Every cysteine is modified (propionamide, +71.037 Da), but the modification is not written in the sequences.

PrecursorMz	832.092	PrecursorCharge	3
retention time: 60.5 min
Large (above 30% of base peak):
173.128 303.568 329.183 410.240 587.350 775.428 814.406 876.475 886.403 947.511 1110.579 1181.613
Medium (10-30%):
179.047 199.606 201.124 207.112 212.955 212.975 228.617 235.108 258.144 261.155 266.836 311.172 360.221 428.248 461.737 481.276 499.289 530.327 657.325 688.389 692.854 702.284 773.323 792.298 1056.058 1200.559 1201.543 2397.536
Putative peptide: TVGAVALDCQGNLAYATSTGGIVNK
Match probability: 99%
Mods: only the fixed ones | Theoretical neutral mass: 2493.2533 Da | Cleavages seen: 16 of 24 | Protein match: Isoaspartyl peptidase/L-asparaginase (ASRGL1, Q32LE5) | Position in protein: 168-192 | Species: Bos taurus | Cleavage: one end was not made by the enzyme | Stretches of unproven order: T1-V2, L7-N12, G21-I22, N24-K25
Assigned peaks: 261.155 (y2 +NK), 360.221 (y3 +V), 530.327 (y5 +GI), 587.350 (y6 +G), 688.389 (y7 +T), 775.428 (y8 +S), 876.475 (y9 +T), 947.511 (y10 +A), 1110.579 (y11 +Y), 1181.613 (y12 +A), 201.124 (b2 +TV), 258.144 (b3 +G), 329.183 (b4 +A), 428.248 (b5 +V), 499.289 (b6 +A), 1200.559 (b12), 311.172 (b4-H2O), 410.240 (b5-H2O), 481.276 (b6-H2O), 173.128 (a2), 207.112 (internal AY-CO), 235.108 (internal AY)

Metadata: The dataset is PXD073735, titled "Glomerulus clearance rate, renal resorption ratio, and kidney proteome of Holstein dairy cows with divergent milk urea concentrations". The sample comes from Bos taurus. The sample: strain: German Holstein; material: kidney cortex and medulla; medium: total mixed ration, 15% crude protein. The peptides result from digestion with trypsin. Instrument | Q Exactive HF.